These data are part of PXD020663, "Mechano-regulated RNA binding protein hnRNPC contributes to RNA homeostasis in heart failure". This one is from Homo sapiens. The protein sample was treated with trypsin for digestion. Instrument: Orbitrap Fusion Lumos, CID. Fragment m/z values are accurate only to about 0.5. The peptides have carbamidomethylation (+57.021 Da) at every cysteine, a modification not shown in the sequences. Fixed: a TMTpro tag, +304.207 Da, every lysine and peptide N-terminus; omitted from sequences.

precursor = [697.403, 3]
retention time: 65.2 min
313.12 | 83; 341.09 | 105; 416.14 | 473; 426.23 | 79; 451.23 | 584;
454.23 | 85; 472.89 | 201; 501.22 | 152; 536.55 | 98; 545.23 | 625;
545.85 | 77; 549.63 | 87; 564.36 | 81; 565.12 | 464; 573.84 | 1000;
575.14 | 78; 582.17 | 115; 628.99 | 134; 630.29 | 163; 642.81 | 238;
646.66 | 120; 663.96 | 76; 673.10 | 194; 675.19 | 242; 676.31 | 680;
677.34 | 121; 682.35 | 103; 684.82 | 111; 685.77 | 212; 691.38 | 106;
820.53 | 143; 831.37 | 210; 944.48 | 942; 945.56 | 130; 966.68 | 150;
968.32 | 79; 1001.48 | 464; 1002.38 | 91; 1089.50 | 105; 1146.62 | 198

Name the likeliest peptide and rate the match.
AAQANAIGPWIQNK
Est. probability: 99%

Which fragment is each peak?
416.14 b6 2+, 451.23 y1, 472.89 b7 2+, 501.22 b8 2+, 545.23 y6 2+, 549.63 b9 2+, 565.12 y2, 573.84 y7 2+, 575.14 b3, 630.29 y8 2+, 642.81 b10 2+, 676.31 y3-NH3, 677.34 y3-NH3 13C, 691.38 precursor-H2O 3+, 820.53 b13 2+, 831.37 b6, 944.48 b7, 945.56 b7 13C, 1001.48 b8, 1002.38 b8 13C, 1089.50 y6, 1146.62 y7

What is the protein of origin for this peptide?
Alpha-actinin-2 (ACTN2, P35609), residues 643 to 656.

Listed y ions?
y1, y2, y6, y7 and y8.

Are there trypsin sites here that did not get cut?
There are none.

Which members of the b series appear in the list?
b3, b6, b7, b8, b9, b10 and b13.